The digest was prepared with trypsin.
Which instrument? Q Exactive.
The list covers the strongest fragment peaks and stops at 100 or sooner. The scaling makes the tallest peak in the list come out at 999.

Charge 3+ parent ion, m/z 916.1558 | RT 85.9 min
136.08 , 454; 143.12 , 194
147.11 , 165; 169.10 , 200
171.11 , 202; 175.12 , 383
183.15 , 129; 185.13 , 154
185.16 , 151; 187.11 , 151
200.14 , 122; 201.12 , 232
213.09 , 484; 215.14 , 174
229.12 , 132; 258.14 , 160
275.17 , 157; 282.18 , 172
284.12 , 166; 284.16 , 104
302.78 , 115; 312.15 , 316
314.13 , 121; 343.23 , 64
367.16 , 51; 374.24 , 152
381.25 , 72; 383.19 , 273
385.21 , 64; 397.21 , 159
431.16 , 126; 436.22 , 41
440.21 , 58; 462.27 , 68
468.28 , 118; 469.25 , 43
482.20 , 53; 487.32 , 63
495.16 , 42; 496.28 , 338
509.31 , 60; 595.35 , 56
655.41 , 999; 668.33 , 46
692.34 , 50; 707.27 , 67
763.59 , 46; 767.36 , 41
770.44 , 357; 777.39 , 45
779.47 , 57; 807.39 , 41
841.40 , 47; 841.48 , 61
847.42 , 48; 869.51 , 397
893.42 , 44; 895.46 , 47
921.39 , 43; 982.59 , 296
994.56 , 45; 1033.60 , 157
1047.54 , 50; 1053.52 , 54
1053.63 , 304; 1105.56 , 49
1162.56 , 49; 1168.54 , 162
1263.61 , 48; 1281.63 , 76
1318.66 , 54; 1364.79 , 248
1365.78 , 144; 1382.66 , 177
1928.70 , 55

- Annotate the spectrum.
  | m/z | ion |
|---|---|
| 147.11 | y1 +K |
| 275.17 | y2 +Q |
| 374.24 | y3 +V |
| 487.32 | y4 +L |
| 655.41 | y6 +PA |
| 770.44 | y7 +D |
| 869.51 | y8 +V |
| 982.59 | y9 +I |
| 1053.63 | y10 +A |
| 171.11 | b2 +GI |
| 462.27 | b4 +KY |
| 1168.54 | b10 |
| 1281.63 | b11 +I |
| 1382.66 | b12 +T |
| 847.42 | b15^2+ +PDV |
| 258.14 | y2-17 |
| 282.18 | b3-17 |
| 1263.61 | b11-18 |
| 1318.66 | b12-64 |
| 143.12 | a2 |
| 169.10 | int PA |
| 185.13 | int AI |
| 213.09 | int PD |
| 215.14 | int IT |
| 284.12 | int DPA |
| 312.15 | int PDV |
| 314.13 | int TPD |
| 381.25 | int PALV |
| 383.19 | int PDVA |
| 397.21 | int DPAL |
| 431.16 | int PM[+15.9949]AD |
| 496.28 | int PDVAI |
| 509.31 | int PALVQ |
| 595.35 | int PDVAIV |
| 707.27 | int PM[+15.9949]ADFE |
| 136.08 | immonium Y |

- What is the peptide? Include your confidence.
  1. GIKYPM[+15.9949]ADFEITPDVAIVDPALVQK (high, 99%)